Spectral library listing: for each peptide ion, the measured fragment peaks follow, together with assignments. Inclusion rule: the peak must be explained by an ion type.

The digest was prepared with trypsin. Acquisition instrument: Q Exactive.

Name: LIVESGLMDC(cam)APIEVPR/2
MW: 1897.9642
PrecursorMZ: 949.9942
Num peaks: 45
104.0536 4 Imm-M
158.0932 4 y1-NH3
171.1136 3 GL internal
175.1196 18 y1
183.1500 5 PI-CO internal
185.1655 5 IV-CO internal
199.0723 4 ES-H2O internal
199.1810 96 a2
201.1240 10 VE-CO internal
211.1447 6 PI internal
213.1605 7 IV internal
217.0825 3 ES internal
227.1761 93 b2
229.1193 21 VE internal
240.1345 3 SGL-H2O internal
243.1345 4 IE internal
255.1460 14 y2-NH3
256.0931 5 ESG-H2O internal
258.1458 14 SGL internal
272.1723 60 y2
274.1037 6 ESG internal
298.1413 4 VES-H2O internal
316.1509 8 VES internal
326.2444 12 b3
340.1885 16 PIE internal
342.2052 5 IVE internal
371.2409 43 y3
373.1735 3 VESG internal
387.1888 8 ESGL internal
439.2552 10 PIEV internal
455.2850 5 b4
500.2821 19 y4
599.3478 7 b6
613.3644 4 y5
710.4230 73 y6
781.4607 27 y7
941.4894 89 y8
1056.5164 78 y9
1187.5564 100 y10
1300.6470 25 y11
1357.6665 60 y12
1444.6970 71 y13
1573.7434 20 y14
1574.7336 23 y14 M+1
1672.8047 16 y15
ID confidence: 99%